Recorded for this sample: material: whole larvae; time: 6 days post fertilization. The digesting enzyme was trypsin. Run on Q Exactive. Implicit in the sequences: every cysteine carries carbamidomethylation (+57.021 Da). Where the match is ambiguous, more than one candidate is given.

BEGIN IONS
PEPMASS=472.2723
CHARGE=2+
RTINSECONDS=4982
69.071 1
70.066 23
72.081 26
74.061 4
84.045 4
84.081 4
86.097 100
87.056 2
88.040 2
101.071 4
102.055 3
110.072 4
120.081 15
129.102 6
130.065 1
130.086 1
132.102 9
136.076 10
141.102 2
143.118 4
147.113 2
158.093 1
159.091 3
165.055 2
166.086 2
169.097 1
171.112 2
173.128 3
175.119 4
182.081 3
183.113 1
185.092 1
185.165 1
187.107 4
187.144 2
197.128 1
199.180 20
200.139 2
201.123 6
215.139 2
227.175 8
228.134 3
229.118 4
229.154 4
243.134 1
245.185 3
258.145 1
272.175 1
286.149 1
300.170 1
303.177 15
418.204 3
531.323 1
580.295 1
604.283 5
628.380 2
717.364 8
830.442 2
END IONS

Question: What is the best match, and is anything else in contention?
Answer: LLLWDQR
Match confidence: 99%

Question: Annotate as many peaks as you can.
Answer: 84.045 = immonium Q-NH3, 86.097 = immonium L/I, 88.040 = immonium D, 101.071 = immonium Q, 158.093 = y1-NH3, 159.091 = immonium W, 175.119 = y1, 199.180 = a2, 227.175 = b2, 272.175 = internal LW-CO, 286.149 = y2-NH3, 300.170 = internal LW, 303.177 = y2, 418.204 = y3, 604.283 = y4, 717.364 = y5

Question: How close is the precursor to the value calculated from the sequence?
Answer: The error is +1.4 ppm relative to the theoretical m/z of 472.2716.

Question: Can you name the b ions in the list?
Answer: b2.